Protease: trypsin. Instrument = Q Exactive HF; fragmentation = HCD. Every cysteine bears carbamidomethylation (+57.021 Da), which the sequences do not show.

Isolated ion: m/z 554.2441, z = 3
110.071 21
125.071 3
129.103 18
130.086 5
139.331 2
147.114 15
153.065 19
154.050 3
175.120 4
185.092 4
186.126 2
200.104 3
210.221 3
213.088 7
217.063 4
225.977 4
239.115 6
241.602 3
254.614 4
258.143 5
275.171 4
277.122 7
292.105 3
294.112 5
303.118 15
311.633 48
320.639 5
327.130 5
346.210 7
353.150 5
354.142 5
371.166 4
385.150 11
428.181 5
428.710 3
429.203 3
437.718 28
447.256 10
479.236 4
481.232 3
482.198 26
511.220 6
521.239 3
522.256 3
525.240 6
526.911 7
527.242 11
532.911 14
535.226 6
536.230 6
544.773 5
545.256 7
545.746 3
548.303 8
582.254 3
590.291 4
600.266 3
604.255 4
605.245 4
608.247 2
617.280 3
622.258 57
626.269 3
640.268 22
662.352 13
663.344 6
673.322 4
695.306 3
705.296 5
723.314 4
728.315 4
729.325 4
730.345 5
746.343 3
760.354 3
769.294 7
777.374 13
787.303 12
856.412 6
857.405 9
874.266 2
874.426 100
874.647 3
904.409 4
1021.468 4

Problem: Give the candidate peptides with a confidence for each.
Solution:
  HTDQASM[+15.9949]PDNTTAQK (99%)

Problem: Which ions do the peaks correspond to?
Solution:
874.426  y8
622.258  b6-H2O
311.633  b6-H2O++
437.718  y8++
482.198  b4
640.268  b6
110.071  H immonium
129.103  y1-H2O
147.114  y1
532.911  prec-CH4SO+++
662.352  y6
777.374  y7
787.303  b7
385.150  b7-H2O++
447.256  y4
857.405  y8-NH3
548.303  y5
346.210  y3
769.294  b7-H2O
213.088  internal-PD
277.122  b5++
239.115  b2
856.412  y8-H2O
535.226  b5-H2O
320.639  b6++
354.142  b3
258.143  y2-NH3
327.130  internal-PDN
130.086  y1-NH3
275.171  y2
1021.468  y9
185.092  internal-PD-CO
600.266  internal-PDNTTA
429.203  y8-NH3++
428.710  y8-H2O++
760.354  y7-NH3
545.746  y10-H2O++
241.602  b4++
200.104  internal-QA

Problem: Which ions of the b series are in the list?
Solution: b2, b3, b4, b5, b6 and b7.

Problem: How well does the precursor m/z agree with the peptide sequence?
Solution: The deviation from the calculated m/z of 554.2459 is -3.2 ppm.

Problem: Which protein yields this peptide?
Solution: Myosin-9 (LOC118288546, A0A8D3C8L3), residues 379 to 393; number of other genes with the same peptide: 1.